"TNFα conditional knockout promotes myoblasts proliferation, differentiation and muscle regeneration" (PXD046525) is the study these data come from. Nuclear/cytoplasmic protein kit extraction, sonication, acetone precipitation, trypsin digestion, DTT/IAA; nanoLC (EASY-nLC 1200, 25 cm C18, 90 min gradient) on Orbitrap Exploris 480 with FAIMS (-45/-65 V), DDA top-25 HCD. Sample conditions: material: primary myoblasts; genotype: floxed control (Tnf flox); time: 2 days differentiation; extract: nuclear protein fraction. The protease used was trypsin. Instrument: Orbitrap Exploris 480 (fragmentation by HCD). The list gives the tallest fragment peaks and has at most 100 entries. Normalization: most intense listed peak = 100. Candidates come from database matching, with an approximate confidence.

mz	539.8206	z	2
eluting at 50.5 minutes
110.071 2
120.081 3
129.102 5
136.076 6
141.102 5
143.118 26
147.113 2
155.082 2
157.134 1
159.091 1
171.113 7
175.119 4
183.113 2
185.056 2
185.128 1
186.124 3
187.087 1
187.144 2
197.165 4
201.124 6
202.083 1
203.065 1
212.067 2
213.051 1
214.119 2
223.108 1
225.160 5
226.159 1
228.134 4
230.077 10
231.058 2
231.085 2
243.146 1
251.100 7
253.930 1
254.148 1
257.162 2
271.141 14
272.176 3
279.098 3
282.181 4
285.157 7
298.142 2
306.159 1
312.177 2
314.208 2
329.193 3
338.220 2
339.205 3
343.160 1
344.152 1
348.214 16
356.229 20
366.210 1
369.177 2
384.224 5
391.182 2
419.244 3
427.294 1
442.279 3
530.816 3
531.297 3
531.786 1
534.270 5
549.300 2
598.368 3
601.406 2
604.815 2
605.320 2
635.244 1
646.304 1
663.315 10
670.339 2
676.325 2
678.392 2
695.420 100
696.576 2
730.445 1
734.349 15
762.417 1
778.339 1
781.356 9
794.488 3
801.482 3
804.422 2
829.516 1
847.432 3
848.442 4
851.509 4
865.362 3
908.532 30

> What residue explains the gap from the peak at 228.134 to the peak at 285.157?
With a residue mass of 57.021, glycine (G) matches the gap of 57.023.

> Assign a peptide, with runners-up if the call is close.
GIGGVPGVLGPR
Confidence in the match: high, 99%

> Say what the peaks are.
[(175.119, "y1"), (329.193, "y3"), (442.279, "y4"), (598.368, "y6"), (695.420, "y7"), (348.214, "y7++"), (794.488, "y8"), (851.509, "y9"), (908.532, "y10"), (171.113, "b2"), (228.134, "b3"), (285.157, "b4"), (384.224, "b5"), (678.392, "y7-NH3"), (366.210, "b5-H2O"), (143.118, "a2"), (257.162, "a4"), (356.229, "a5"), (530.816, "prec-H2O++"), (155.082, "PG internal"), (214.119, "GGV internal"), (254.148, "GVP internal")]
Another precursor seems to contribute: DNLAEDIMR (2+, m/z 538.76): b2 230.077, y2 306.159, b3 343.160, y3 419.244, y4 534.270, y5 663.315, y6 734.349, y7 847.432